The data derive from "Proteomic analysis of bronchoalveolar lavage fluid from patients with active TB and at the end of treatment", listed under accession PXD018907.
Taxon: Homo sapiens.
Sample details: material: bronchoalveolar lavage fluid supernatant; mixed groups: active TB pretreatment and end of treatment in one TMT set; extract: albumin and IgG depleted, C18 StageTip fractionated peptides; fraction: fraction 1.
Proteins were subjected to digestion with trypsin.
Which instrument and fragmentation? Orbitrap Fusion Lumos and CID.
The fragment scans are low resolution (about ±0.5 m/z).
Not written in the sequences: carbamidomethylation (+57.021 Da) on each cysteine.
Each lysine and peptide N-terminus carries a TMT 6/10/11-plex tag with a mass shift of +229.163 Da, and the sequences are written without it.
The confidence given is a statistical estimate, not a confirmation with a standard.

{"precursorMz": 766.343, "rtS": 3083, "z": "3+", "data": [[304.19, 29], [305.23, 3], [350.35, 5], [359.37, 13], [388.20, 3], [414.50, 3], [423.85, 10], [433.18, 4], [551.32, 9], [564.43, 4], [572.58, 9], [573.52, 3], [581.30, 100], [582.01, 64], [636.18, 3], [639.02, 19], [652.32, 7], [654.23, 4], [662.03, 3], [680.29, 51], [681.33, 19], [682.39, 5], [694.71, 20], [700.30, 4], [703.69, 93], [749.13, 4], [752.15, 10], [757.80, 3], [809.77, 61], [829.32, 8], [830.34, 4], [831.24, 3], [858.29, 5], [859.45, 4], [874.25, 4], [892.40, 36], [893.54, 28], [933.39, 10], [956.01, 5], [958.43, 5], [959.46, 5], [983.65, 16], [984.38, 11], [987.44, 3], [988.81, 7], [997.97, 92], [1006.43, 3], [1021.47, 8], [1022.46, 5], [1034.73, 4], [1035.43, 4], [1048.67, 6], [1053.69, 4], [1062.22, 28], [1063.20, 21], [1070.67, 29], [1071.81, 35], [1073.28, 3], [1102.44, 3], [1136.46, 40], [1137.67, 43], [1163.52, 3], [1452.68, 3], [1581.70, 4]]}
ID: GTYEPDEDWEEQREER - 99%
Mods: only the fixed ones
Molecular formula: C94[13C]4H142N25[15N]O38
Monoisotopic mass: 2296.0083 Da
Explained intensity: 56%
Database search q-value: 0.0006
Protein: Aquaporin-5 (AQP5, P55064)
Observed mass: 2296.007 Da
Peaks accounted for: [(304.19, "y2+"), (433.18, "y3+"), (359.37, "y5++"), (423.85, "y6++"), (581.30, "y8++"), (639.02, "y9++"), (703.69, "y10++"), (809.77, "y12++"), (388.20, "b2+"), (551.32, "b3+"), (680.29, "b4+"), (892.40, "b6+"), (1021.47, "b7+"), (1136.46, "b8+"), (933.39, "b13++"), (1062.22, "b15++"), (700.30, "y5-NH3+"), (829.32, "y6-NH3+"), (958.43, "y7-NH3+"), (652.32, "a4+"), (572.58, "y8-H2O++ or y8-NH3++"), (694.71, "y10-NH3++ or y10-H2O++"), (681.33, "b4+ isotope"), (830.34, "y6-NH3+ isotope"), (1022.46, "b7+ isotope")]